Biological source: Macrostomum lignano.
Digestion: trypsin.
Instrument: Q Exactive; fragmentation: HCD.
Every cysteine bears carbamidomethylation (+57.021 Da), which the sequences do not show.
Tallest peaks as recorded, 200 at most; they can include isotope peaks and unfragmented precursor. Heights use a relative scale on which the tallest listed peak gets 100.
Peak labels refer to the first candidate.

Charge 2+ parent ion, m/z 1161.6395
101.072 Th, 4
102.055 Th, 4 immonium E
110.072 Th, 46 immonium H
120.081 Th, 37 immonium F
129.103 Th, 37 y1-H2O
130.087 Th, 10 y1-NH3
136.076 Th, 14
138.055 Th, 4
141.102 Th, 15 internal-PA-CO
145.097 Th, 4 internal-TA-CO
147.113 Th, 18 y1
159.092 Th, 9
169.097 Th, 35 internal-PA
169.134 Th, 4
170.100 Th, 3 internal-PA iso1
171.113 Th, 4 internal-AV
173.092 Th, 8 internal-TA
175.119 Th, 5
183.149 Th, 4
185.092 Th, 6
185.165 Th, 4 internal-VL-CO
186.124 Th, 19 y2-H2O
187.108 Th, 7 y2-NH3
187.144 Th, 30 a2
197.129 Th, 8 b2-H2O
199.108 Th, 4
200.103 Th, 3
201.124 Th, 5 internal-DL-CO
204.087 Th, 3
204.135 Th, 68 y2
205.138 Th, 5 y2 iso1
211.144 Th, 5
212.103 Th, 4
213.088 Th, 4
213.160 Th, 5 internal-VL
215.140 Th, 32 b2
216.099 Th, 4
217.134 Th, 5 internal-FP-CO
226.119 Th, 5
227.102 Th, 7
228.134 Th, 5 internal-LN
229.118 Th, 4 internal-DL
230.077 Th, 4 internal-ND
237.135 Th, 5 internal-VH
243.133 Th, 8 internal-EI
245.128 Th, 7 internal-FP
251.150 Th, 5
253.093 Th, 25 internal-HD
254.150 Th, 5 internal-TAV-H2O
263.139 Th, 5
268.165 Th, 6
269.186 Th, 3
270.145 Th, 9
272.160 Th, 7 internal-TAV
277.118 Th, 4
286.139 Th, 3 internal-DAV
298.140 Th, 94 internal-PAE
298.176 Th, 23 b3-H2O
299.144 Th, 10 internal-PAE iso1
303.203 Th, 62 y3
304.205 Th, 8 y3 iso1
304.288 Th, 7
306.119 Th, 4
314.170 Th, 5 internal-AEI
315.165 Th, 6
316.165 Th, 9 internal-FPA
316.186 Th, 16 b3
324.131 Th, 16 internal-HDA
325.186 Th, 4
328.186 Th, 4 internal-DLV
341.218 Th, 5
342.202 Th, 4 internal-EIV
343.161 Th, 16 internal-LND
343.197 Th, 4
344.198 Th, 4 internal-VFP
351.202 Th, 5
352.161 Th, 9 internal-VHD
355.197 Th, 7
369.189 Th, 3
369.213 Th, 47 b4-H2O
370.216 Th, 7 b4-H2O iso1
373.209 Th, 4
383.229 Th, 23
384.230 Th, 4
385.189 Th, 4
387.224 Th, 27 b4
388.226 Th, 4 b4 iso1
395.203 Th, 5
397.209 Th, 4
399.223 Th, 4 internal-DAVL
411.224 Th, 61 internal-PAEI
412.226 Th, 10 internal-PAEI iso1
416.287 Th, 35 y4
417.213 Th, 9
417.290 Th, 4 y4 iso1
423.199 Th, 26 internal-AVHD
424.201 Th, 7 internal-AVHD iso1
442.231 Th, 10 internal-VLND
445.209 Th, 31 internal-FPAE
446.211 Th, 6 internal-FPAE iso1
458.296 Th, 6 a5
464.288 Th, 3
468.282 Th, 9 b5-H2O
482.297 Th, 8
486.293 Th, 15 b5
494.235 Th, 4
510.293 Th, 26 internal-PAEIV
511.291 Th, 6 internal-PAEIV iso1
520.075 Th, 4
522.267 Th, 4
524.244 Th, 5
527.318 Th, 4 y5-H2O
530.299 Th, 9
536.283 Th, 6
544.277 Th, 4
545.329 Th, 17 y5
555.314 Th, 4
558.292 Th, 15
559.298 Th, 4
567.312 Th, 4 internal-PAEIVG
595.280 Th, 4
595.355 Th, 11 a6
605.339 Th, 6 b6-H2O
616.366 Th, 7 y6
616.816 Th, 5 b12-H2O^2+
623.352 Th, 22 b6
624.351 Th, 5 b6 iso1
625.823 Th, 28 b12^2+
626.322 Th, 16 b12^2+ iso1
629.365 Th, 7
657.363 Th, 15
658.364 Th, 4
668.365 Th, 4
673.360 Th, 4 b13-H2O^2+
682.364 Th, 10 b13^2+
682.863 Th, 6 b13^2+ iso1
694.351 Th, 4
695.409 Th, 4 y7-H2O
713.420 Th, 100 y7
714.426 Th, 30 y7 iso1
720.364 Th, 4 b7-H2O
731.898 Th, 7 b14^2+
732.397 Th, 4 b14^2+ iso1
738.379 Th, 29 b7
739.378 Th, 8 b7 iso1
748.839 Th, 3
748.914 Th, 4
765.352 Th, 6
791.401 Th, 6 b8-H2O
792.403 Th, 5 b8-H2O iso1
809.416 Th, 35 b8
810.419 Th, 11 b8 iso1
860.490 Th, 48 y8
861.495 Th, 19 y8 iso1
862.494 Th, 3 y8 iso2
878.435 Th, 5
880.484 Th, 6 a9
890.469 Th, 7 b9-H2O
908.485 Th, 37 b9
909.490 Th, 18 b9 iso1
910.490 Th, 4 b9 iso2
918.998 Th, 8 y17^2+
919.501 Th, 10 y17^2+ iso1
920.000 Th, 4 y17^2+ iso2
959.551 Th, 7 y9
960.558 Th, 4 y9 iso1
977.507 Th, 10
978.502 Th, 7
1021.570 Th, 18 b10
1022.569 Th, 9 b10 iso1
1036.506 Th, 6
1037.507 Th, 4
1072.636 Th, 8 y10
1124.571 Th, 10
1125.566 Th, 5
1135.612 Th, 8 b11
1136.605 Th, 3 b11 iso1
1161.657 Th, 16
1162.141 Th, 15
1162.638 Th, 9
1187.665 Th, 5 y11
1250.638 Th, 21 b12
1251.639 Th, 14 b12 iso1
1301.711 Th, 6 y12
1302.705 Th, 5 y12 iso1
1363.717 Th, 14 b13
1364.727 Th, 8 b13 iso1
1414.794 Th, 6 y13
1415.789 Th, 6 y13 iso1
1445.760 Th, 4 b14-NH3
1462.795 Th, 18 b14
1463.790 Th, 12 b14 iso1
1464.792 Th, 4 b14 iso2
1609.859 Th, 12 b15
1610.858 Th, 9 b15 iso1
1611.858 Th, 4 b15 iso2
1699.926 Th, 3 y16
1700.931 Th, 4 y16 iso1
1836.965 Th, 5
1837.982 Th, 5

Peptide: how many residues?
22 residues long.

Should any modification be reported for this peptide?
No modifications to list.

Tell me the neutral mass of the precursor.
The expression (m/z − 1.00728) × 2 evaluates to 2321.264 Da.

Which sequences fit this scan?
TLTAVHDAVLNDLVFPAEIVGK
Match confidence: secure, 99%
Not ruled out: n/a

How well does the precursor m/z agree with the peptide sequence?
Against the calculated m/z of 1161.6388, the error is +0.6 ppm.

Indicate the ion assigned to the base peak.
At m/z 713.420: y7, corresponding to the last 7 residues (PAEIVGK), charge 1+.

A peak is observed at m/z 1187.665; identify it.
The peak at m/z 1187.665 belongs to y11, i.e. the last 11 residues (DLVFPAEIVGK), charge 1+.